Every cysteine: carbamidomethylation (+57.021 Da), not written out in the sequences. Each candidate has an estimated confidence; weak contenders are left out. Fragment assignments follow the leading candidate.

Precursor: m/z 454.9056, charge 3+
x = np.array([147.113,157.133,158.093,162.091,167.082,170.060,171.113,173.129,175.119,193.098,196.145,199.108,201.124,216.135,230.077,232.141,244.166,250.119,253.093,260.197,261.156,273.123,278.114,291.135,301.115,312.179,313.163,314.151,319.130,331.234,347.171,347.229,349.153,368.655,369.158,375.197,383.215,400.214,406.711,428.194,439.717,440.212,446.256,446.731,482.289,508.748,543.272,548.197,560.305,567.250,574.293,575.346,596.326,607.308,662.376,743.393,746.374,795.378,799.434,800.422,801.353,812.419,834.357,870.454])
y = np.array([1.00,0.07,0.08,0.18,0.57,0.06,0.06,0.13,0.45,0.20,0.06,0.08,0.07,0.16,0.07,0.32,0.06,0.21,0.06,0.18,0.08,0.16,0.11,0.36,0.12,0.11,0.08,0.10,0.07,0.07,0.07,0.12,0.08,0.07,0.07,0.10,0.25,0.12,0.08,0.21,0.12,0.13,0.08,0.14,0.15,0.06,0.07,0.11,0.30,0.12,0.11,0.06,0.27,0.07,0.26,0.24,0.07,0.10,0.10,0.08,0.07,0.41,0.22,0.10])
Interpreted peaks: y_1 +K 147.113; y_2 +I 260.197; y_3 +S 347.229; y_5 +LD 575.346; y_6 +S 662.376; y_7 +H 799.434; y_7^2 400.214; y_10^2 +NYA 574.293; b_2 +SK 216.135; b_9^2 508.748; b_2-17 199.108; int(NYA) 349.153
Interpretation: SKNYAHSLDSIK (0.99)
Calculated monoisotopic mass: 1361.6939 Da | Error: +0.8 ppm | Bond coverage: 7 of 11 | Measured neutral mass: 1361.695 Da | Residues the ladder does not order: S1-K2, N3-A5, L8-D9

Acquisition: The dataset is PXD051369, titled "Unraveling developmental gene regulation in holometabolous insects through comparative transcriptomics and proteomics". The sample material stems from Bombyx mori. Sample details: material: whole animal; time: egg, freshly laid (white); stage: egg. enzyme=trypsin. Instrument used: Orbitrap Exploris 480. Fragmentation used: HCD.